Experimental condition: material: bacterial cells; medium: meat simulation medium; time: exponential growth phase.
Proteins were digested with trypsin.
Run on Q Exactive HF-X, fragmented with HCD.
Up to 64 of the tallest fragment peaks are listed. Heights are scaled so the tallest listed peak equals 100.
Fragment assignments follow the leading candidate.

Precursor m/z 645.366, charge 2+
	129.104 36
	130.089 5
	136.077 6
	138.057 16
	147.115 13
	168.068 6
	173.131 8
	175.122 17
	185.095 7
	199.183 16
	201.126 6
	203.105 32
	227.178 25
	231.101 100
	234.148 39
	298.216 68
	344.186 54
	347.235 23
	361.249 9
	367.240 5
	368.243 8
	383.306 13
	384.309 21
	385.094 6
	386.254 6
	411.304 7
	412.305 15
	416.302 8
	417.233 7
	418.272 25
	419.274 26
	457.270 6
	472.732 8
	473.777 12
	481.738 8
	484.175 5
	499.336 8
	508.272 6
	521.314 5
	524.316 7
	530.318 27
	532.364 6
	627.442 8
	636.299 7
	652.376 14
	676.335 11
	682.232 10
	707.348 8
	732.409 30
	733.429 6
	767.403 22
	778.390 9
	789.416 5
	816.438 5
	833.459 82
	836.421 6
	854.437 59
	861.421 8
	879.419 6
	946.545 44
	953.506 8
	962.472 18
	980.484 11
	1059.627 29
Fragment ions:
175.12	y1
203.11	a2
231.10	b2
344.19	b3
416.30	y3
417.23	y7++
457.27	b4
473.78	y8++
521.31	y9-H2O++
530.32	y9++
732.41	y6
816.44	y7-NH3
833.46	y7
946.55	y8
1059.63	y9
Proposed peptide: TELLTSNDIKR
Estimated confidence: 99%
Modifications: none
Monoisotopic mass: 1288.6987 Da
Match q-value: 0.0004
Neutral mass: 1288.717 Da
Residues whose order the peaks leave open: T1-E2, S6-D8, I9-K10